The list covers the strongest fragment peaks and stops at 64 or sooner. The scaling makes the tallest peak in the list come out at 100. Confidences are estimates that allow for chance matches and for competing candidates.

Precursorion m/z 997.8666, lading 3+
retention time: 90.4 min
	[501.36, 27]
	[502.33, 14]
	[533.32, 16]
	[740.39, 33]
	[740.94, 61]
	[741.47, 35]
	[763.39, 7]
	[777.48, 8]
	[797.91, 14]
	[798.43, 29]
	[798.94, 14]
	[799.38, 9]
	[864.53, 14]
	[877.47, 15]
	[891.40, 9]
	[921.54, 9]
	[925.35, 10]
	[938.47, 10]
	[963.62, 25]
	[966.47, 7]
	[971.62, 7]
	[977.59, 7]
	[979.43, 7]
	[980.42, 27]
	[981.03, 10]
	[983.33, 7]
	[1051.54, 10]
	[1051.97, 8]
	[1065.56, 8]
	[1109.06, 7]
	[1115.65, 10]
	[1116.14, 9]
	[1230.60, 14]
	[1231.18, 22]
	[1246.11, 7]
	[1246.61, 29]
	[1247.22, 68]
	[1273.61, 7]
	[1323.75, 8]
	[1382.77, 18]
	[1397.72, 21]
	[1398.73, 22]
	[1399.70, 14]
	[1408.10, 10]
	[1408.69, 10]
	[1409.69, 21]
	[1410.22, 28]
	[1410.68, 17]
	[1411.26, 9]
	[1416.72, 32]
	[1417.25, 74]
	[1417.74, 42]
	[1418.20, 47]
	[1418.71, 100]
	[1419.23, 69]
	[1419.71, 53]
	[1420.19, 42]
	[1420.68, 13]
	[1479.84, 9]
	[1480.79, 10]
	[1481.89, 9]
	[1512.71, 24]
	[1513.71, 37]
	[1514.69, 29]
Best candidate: (+304.21)-GGNPFSGFTLDDGK(+304.21)VQFDQVVR
Probability correct: 90%
Monoisotopic mass: 2990.5747 Da | Precursor mass error: +1.1 ppm | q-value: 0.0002 | Protein match: Thoeris protein ThsB TIR-like domain-containing protein (KY5_3708, A0A291QB50) | Organism: Streptomyces formicae | Neutral mass: 2990.578 Da | Order taken from the database: G1-N3, P4-F5, F8-D11, G13-V15, F17-D18, Q19-V21
Fragment assignments:
y4 501.36
b3 533.32
y10^2 740.39
y6 763.39
b5 777.48
y11^2 798.43
b6 864.53
y7 891.40
b7 921.54
b8-NH3 or b15^2 1051.54
y19^2 1230.60
b18^2 1246.61
b11 1397.72
b11 M+1 1398.73
b21^2 1409.69
y10 1479.84
b12 1512.71

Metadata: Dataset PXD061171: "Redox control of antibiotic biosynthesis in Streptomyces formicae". The biological material was derived from Streptomyces formicae. The sample: material: whole-cell biomass; medium: SFM agar; time: 5 days growth. Digestion protease: trypsin. Fragmentation was carried out by CID, with Orbitrap Eclipse as the instrument. Expect fragment mass errors of up to 0.5 m/z.